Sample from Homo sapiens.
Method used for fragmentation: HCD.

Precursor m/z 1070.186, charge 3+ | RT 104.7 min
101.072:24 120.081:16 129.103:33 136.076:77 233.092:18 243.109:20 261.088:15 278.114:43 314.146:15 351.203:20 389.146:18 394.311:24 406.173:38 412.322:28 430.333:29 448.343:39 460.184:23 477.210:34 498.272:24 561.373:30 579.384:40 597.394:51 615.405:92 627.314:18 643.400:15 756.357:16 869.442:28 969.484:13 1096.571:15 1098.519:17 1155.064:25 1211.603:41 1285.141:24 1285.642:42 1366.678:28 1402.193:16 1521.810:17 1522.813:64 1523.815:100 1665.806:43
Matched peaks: y3 +GFK = 351.203; y4 +F = 498.272; y5 +E = 627.314; y6 +E = 756.357; y7 +L = 869.442; y9 +QV = 1096.571; y10 +D = 1211.603; y14 = 1665.806; y17++ +GSK = 969.484; y19++ +EE = 1098.519; y20++ +L = 1155.064; y22++ +FL = 1285.141; y23++ +Y = 1366.678; y24++ +A = 1402.193; b2 +YN = 278.114; b3 +Q = 406.173; b4 +A = 477.210; y1-H2O = 129.103; b2-NH3 = 261.088; b3-NH3 = 389.146; b4-NH3 = 460.184; internal-NQ = 243.109; internal-NQA = 314.146; immonium Q = 101.072; immonium F = 120.081; immonium Y = 136.076; y22++ iso1 = 1285.642
Top candidate: YNQAYFLLEEGSKPEEVDQVLEEFGFK 0.99
Calculated mass: 3207.5288 Da | Intensity explained: 57% | Bond coverage: 15 of 26 | Source protein: Peroxisomal bifunctional enzyme (EHHADH, Q08426) | Location: 489-515 | Organism: Homo sapiens | Measured neutral mass: 3207.536 Da